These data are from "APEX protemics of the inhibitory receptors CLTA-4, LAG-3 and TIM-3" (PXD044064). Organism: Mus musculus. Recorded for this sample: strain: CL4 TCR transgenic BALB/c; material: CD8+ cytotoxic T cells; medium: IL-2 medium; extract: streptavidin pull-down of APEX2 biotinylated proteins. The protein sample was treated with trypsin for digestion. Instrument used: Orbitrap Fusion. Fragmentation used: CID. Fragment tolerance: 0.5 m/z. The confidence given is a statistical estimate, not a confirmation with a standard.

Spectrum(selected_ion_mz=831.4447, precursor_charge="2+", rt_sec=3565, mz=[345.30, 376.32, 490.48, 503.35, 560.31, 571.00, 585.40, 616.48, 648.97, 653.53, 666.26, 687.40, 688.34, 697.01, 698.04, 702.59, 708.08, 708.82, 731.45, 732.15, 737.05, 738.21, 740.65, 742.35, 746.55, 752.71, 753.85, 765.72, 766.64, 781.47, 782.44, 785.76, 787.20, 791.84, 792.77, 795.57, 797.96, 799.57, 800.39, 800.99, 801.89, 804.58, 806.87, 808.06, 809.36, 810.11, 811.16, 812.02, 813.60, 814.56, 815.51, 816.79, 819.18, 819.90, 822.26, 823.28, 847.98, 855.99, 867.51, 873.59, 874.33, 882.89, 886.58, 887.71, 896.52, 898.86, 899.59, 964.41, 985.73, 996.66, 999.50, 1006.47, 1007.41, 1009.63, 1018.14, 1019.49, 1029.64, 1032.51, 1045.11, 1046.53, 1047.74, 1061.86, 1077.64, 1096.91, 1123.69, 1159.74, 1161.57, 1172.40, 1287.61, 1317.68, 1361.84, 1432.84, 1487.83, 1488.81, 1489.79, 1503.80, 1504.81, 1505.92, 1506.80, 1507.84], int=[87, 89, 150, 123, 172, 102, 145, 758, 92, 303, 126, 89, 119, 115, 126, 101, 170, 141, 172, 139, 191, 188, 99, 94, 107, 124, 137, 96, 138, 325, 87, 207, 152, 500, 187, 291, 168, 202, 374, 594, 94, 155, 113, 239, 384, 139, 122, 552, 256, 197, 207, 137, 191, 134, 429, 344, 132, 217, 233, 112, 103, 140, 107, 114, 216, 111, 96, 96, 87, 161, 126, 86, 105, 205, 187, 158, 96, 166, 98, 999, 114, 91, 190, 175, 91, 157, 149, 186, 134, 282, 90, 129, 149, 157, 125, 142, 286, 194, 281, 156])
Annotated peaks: 585.40 -> y(5) | 616.48 -> b(4) | 799.57 -> y(7) | 822.26 -> precursor-H2O++ | 886.58 -> y(8) | 964.41 -> b(7) | 1046.53 -> y(9) | 1077.64 -> b(8) | 1161.57 -> y(10) | 1287.61 -> b(10) | 1361.84 -> y(12) | 1487.83 -> b(12) | 1488.81 -> b(12) M+1
First choice: [+229.1629]-ATVN[+0.9840]C[+57.0215]STIPIAER
How sure: very high
Molecular formula: C67[13C]4H121N18[15N]O24S | Mass error: +5.5 ppm | Bond coverage: 9 of 12 | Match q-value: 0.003 | Observed mass: 1660.875 Da